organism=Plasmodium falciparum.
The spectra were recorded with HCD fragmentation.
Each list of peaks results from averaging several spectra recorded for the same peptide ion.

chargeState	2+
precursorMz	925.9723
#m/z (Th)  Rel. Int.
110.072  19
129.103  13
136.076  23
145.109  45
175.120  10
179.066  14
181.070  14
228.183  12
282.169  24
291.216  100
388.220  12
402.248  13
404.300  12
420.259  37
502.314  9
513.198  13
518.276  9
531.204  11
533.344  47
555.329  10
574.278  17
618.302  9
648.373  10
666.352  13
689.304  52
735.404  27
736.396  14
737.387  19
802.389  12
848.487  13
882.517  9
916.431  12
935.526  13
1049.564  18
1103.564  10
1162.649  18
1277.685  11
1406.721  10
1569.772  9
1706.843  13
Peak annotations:
imm(H) 110.072
imm(Y) 136.076
whole tag 145.109
b1 282.169
y1 291.216
y2-H2O 402.248
y2 420.259
y3 533.344
b3 574.278
y4 648.373
b4 689.304
y5 735.404
y5 isotope 736.396
b5 802.389
y6 848.487
b6 916.431
y7 935.526
y8 1049.564
y9 1162.649
y10 1277.685
y11 1406.721
y12 1569.772
Call: (itraq4)-HYEDINSLSDIEK(itraq4)
How sure: 0.99
Lower-ranked matches: -
Mods: an iTRAQ 4-plex tag on the N-terminus and an iTRAQ 4-plex tag on K13 | Matched intensity: 72% | Backbone bonds with an ion: 12 of 12 | Source protein: Probable inorganic pyrophosphatase (MAL3P6.3, O77392) | Position in protein: 247-259 | Order taken from the database: none